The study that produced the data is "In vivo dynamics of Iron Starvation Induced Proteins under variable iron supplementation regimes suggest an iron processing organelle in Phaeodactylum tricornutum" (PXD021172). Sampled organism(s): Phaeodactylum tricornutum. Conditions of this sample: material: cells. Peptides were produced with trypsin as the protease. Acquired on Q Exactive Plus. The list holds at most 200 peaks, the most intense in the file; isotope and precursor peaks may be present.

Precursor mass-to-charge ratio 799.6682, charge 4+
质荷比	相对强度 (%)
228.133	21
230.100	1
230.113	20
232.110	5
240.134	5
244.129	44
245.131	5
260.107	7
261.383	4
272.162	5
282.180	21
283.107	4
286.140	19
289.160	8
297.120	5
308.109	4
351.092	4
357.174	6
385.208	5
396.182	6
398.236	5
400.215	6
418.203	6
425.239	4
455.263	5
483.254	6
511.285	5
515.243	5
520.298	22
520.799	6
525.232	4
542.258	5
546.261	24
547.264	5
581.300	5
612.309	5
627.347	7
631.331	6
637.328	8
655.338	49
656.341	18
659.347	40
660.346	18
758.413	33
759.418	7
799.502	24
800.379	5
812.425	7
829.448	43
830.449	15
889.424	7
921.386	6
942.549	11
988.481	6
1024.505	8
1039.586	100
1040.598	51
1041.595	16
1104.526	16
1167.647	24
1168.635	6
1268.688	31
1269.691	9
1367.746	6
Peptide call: NLEQGLPAGSGLFC[+57.0215]VVDAVTGAPLAVLQENR
Confidence: 99%
Elemental formula: C139H227N39O45S
Share of listed intensity explained: 77%
Protein match: Ornithine cyclodeaminase (PTTT1_LOCUS48547, A0A8J9X9H9)
Protein's organism: Phaeodactylum tricornutum
Measured neutral mass: 3194.644 Da
Residues whose order the peaks leave open: N1-L2, Q4-G5, P7-G11, L12-A18, G21-A22, P23-L24, N30-R31
Peaks accounted for: 228.133 (b2+); 230.113 (internal TGA); 232.110 (internal C[+57.0215]V-CO); 260.107 (internal C[+57.0215]V); 272.162 (internal AVT); 282.180 (internal LPA); 286.140 (internal VDA); 289.160 (y2+); 357.174 (b3+); 385.208 (internal VVDA); 418.203 (y3+); 483.254 (internal PAGSGL); 511.285 (y9-H2O++); 520.298 (y9++); 520.799 (y9++ isotope); 525.232 (b5-NH3+); 542.258 (b5+); 546.261 (y4+); 547.264 (y4+ isotope); 627.347 (a6+); 637.328 (b6-H2O+); 655.338 (b6+); 656.341 (b6+ isotope); 659.347 (y5+); 660.346 (y5+ isotope); 758.413 (y6+); 759.418 (y6+ isotope); 812.425 (y7-NH3+); 829.448 (y7+); 830.449 (y7+ isotope); 1024.505 (b11+); 1039.586 (y9+); 1040.598 (y9+ isotope); 1041.595 (y9+ 2nd isotope); 1167.647 (y11+); 1268.688 (y12+); 1269.691 (y12+ isotope); 1367.746 (y13+)